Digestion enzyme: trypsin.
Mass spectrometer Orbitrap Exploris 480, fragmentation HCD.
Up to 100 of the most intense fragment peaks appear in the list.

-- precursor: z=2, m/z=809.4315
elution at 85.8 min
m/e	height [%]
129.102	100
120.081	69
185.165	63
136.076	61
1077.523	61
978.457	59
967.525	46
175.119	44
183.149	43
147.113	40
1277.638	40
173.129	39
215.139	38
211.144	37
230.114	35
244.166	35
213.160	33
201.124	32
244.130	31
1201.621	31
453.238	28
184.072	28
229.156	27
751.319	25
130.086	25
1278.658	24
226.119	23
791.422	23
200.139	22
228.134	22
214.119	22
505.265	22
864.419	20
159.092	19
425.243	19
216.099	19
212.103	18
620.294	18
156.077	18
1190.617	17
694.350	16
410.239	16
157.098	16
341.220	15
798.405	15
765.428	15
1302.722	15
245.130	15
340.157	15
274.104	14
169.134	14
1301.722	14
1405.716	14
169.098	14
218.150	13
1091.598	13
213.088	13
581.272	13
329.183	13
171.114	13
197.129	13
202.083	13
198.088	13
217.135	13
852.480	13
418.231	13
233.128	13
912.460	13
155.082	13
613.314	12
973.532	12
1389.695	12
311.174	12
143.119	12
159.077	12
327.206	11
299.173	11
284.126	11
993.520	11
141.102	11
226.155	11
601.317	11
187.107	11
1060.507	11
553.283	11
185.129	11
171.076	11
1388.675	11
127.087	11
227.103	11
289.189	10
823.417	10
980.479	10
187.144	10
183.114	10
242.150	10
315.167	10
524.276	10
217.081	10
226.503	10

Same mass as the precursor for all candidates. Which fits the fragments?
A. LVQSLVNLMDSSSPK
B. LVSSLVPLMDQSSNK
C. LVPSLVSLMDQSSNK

A, which is LVQSLVNLMDSSSPK. Tally of matched b and y ions: 14 for A, 3 for B and 3 for C.

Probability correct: 99%
What each peak is:
y1-H2O: 129.102
y1-NH3: 130.086
y1: 147.113
a2: 185.165
b2: 213.160
y2-H2O: 226.155
y2: 244.166
internal QSL-H2O: 311.174
internal VQS: 315.167
internal LVN: 327.206
internal QSL: 329.183
b3: 341.220
b4-H2O: 410.239
y4: 418.231
y5: 505.265
y6: 620.294
y13-H2O++: 694.350
y7: 751.319
y8: 864.419
y9: 978.457
y10-NH3: 1060.507
y10: 1077.523
y11: 1190.617
y12: 1277.638
y13-NH3: 1388.675
y13: 1405.716